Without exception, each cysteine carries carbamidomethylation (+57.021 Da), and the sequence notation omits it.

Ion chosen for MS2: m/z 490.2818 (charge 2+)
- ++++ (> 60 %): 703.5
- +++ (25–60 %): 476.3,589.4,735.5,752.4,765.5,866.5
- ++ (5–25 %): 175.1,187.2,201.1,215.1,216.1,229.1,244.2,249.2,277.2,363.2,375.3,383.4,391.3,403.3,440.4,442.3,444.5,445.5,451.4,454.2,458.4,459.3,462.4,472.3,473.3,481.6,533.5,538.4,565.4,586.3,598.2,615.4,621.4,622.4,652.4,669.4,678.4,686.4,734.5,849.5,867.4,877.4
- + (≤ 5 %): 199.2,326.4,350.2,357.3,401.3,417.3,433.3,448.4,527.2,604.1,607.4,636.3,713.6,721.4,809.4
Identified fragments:
175.1 y(1)
476.3 y(4)
589.4 y(5)
703.5 y(6)
866.5 y(7)
277.2 b(2)
391.3 b(3)
849.5 y(7)-NH3
249.2 a(2)
363.2 y(3) or a(3)
686.4 b(6)-H2O or y(6)-NH3
481.6 p-H2O^2+
867.4 y(7) M+1
Putative IDs:
* IYNLLSTR (prob. 99%)
Theoretical neutral mass: 978.5498 Da | Backbone bonds with an ion: 5 of 7 | Neutral mass: 978.549 Da

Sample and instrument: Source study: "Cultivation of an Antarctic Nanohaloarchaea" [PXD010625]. Protease used: trypsin. The instrument in this experiment was Orbitrap Fusion Lumos. MS2 resolution: low (0.5 m/z tolerance).